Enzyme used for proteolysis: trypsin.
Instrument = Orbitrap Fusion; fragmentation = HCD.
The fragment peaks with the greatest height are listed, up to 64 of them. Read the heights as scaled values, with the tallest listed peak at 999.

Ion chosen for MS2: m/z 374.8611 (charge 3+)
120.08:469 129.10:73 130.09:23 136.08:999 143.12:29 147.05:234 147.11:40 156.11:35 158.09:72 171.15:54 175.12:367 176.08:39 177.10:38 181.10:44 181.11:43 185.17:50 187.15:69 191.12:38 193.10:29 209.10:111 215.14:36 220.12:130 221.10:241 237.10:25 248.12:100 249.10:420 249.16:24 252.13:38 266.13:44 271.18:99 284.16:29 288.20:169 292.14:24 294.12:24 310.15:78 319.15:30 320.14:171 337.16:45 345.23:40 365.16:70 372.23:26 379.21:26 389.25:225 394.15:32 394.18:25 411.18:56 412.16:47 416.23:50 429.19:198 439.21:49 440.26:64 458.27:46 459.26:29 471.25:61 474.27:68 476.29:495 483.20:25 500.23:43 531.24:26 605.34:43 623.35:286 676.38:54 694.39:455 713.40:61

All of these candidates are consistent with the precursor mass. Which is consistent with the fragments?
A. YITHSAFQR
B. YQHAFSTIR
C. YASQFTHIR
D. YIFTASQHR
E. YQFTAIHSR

B - YQHAFSTIR. The b and y ions that match come to 2 for A, 9 for B, 2 for C, 1 for D and 2 for E.

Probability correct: 0.99
What each peak is:
y1: 175.12
y2: 288.20
y3: 389.25
y4: 476.29
y5: 623.35
y6: 694.39
y7++: 416.23
b3: 429.19
b4: 500.23
y1-NH3: 158.09
y2-NH3: 271.18
y3-NH3: 372.23
y4-H2O: 458.27
y4-NH3: 459.26
y5-H2O: 605.34
y6-H2O: 676.38
y8-H2O++: 471.25
b3-H2O: 411.18
b3-NH3: 412.16
b4-NH3: 483.20
int(HA-CO): 181.11
int(TI-CO): 187.15
int(HA): 209.10
int(TI): 215.14
int(QH): 266.13
int(QHA): 337.16
imm F: 120.08
imm Y: 136.08